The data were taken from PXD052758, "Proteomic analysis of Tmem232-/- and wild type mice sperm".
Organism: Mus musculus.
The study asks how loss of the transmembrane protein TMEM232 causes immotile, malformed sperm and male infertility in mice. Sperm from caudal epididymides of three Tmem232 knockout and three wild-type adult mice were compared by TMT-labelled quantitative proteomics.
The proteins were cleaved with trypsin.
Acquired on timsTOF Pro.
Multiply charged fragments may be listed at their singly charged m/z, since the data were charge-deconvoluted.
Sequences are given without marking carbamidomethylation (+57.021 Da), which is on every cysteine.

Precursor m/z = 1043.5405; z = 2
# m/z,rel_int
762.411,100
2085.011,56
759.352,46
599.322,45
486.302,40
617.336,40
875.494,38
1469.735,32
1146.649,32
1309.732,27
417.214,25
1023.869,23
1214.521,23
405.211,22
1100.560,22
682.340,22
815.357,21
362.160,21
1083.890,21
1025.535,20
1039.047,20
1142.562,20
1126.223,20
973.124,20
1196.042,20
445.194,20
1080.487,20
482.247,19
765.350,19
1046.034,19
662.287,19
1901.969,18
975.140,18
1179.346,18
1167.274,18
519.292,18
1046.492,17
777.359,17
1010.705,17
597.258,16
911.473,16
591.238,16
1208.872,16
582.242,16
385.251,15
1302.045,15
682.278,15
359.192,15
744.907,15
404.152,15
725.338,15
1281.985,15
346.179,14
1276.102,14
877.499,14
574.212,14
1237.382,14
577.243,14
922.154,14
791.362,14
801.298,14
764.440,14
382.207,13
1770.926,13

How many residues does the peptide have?
A total of 18 residues.

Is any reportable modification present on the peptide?
None.

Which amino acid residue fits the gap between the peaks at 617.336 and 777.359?
Observed 160.023, residue mass 160.031, matched to cysteine (C) with carbamidomethylation.

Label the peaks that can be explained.
762.41 = y6 | 759.35 = b7-H2O | 599.32 = b6-H2O | 486.30 = y4 | 617.34 = b6 | 875.49 = y7 | 1469.74 = y12 | 1146.65 = y10 | 1309.73 = y11 | 417.21 = b4 | 1080.49 = b10-H2O | 1901.97 = y16 | 777.36 = b7 | 385.25 = y3 | 346.18 = int. LMT | 1770.93 = y15

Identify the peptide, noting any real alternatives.
ALMTTVCYSAIIFETPLR - confident

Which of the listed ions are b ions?
b4, b6 and b7.